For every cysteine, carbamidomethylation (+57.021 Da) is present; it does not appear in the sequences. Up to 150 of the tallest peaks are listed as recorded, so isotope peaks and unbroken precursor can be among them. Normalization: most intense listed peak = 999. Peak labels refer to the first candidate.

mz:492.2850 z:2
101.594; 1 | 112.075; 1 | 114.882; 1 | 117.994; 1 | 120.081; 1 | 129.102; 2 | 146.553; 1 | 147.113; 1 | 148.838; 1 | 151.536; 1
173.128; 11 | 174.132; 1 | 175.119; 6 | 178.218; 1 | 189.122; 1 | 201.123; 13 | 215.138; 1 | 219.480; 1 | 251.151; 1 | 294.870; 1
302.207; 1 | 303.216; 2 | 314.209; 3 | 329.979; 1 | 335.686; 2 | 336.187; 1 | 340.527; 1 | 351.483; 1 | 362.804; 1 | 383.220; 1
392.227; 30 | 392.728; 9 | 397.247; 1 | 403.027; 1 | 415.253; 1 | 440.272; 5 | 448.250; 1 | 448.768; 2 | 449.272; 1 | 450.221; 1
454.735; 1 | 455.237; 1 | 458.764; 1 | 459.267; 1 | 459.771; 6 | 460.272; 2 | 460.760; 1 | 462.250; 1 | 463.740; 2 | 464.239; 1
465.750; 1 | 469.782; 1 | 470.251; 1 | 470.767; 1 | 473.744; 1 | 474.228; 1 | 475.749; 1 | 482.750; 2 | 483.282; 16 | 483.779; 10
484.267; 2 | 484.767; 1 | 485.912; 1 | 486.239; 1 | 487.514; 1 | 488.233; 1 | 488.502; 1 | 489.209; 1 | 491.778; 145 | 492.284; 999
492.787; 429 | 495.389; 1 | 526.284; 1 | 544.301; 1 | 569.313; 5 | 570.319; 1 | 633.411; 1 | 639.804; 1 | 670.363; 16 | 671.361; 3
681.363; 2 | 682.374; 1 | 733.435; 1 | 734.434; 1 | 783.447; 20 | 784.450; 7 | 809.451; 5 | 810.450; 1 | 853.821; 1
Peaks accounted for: 173.128 = a2, 174.132 = a2 isotope, 175.119 = y1, 201.123 = b2, 215.138 = LT internal, 303.216 = y2, 314.209 = b3, 335.686 = y5^2, 336.187 = y5^2 isotope, 383.220 = y6-18^2, 392.227 = y6^2, 392.728 = y6^2 isotope, 397.247 = b4-18, 415.253 = b4, 440.272 = y3, 448.768 = y7^2, 449.272 = y7^2 isotope, 483.282 = precursor-18^2, 492.284 = precursor^2, 492.787 = precursor^2 isotope, 526.284 = b5-18, 544.301 = b5, 569.313 = y4, 570.319 = y4 isotope, 670.363 = y5, 671.361 = y5 isotope, 681.363 = b6, 783.447 = y6, 784.450 = y6 isotope, 809.451 = b7, 810.450 = b7 isotope
ID: SILTEHKR [0.99]
Elemental formula: C42H74N14O13; Cleavages seen: 7 of 7; Measured neutral mass: 982.555 Da; Order not shown by the fragments: none

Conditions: Recorded for this sample: run type: standard. Spectra were acquired by HCD fragmentation. Source: synthetic peptides.